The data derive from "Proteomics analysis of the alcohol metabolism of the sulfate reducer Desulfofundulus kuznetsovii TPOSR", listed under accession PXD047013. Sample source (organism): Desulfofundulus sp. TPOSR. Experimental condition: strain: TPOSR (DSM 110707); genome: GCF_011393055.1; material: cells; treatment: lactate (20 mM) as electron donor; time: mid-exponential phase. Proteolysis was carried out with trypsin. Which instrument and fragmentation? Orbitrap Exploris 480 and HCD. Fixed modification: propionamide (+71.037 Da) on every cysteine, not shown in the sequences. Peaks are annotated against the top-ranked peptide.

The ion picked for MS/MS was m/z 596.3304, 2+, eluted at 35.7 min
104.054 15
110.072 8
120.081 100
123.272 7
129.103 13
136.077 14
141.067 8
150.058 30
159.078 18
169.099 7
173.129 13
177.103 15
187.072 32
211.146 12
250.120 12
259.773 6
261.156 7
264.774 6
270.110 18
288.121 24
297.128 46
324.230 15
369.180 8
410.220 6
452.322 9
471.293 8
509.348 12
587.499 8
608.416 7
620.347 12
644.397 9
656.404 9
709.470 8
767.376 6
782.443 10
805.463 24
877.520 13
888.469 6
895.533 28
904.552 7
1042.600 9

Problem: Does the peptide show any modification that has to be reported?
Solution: The answer is no.

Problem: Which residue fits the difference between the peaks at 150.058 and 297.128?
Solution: Gap 147.070: phenylalanine (F), residue mass 147.068.

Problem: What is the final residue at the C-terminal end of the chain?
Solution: Methionine, M.

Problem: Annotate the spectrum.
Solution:
imm(M): 104.054
imm(F): 120.081
y1: 150.058
a2: 159.078
b2: 187.072
PL internal: 211.146
b3-H2O: 270.110
b3: 288.121
y2: 297.128
PLI internal: 324.230
b4-H2O: 369.180
KPLI internal: 452.322
y5: 620.347
b8: 782.443
y7: 805.463
b9-H2O: 877.520
b9: 895.533
b10: 1042.600

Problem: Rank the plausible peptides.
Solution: GETVGKPLIFM
Reliability: confident

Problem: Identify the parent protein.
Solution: Bifunctional protein FolD (folD, A0A6N7IPW8, Desulfofundulus thermobenzoicus), residues 167 to 177 (shared; other genes: 1).

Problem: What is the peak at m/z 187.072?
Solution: m/z 187.072 is b2: the first 2 residues (GE), charge 1+.

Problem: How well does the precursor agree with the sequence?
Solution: The m/z should be 596.3257 in theory, so the error is +7.8 ppm.

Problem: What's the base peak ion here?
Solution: Peak m/z 120.081 -> imm(F): the immonium ion of phenylalanine.